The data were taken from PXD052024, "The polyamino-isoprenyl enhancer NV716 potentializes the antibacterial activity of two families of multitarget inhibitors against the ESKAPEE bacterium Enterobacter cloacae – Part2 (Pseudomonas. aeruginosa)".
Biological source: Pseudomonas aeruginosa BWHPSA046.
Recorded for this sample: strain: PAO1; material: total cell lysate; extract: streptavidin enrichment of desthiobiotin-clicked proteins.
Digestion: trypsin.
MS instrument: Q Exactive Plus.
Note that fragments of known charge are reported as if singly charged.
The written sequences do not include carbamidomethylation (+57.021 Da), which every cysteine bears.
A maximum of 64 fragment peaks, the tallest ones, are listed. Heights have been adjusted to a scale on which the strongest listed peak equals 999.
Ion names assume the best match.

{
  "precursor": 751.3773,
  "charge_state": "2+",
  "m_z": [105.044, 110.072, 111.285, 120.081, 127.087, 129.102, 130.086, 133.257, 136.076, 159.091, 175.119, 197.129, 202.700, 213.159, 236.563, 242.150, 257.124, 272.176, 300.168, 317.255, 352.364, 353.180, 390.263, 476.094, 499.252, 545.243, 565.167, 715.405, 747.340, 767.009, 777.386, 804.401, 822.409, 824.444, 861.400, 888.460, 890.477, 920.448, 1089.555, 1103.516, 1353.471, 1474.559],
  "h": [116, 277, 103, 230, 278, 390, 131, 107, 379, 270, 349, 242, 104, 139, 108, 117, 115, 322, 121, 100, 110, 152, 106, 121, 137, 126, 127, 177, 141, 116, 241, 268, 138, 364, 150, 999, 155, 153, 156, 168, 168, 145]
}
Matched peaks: 175.119 = y1 +R, 272.176 = y2 +P, 747.340 = y6, 861.400 = y7 +N, 1103.516 = y9 +EL, 300.168 = b2 +WL, 159.091 = Imm-W
Possible sequences:
1. WLVELNQEAM[Oxidation]PR - almost certain
Calculated mass: 1500.7395 Da
Precursor mass error: +0.4 ppm
Explained intensity: 18%
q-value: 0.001
Measured neutral mass: 1500.740 Da
Order not fixed by the main ion series: W1-L2, E4-L5, Q7-M10